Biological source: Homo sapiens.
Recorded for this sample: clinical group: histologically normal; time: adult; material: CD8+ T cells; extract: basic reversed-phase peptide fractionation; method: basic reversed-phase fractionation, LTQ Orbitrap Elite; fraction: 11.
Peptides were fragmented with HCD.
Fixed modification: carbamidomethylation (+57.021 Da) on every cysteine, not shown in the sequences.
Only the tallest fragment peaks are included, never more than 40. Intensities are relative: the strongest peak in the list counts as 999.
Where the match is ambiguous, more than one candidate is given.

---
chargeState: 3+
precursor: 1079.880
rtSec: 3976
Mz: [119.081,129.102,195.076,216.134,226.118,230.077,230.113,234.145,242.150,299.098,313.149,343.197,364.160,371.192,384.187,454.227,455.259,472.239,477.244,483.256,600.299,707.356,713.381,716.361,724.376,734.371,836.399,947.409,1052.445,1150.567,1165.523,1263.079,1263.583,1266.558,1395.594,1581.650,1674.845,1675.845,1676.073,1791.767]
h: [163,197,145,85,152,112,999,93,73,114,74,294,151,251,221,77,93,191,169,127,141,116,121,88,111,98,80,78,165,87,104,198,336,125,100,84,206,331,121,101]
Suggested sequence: TQLEQLPEHIKEPIWETLSEEKEESKS
ID confidence: 90%
Mods: none
Calculated mass: 3236.6089 Da
Intensity explained: 42%
Backbone bonds with an ion: 8 of 26
Protein match: Small ribosomal subunit protein uS10m (MRPS10, P82664)
Species: Homo sapiens
Residues the ladder does not order: T1-Q2, P7-E20, K22-S25, K26-S27
Annotation:
m/z 216.134: y2-H2O
m/z 230.113: b2
m/z 234.145: y2
m/z 343.197: b3
m/z 364.160: int. PEH
m/z 371.192: int. QLE
m/z 454.227: b4-H2O
m/z 472.239: b4
m/z 477.244: int. LPEH
m/z 600.299: b5
m/z 707.356: y6
m/z 713.381: b6
m/z 836.399: y7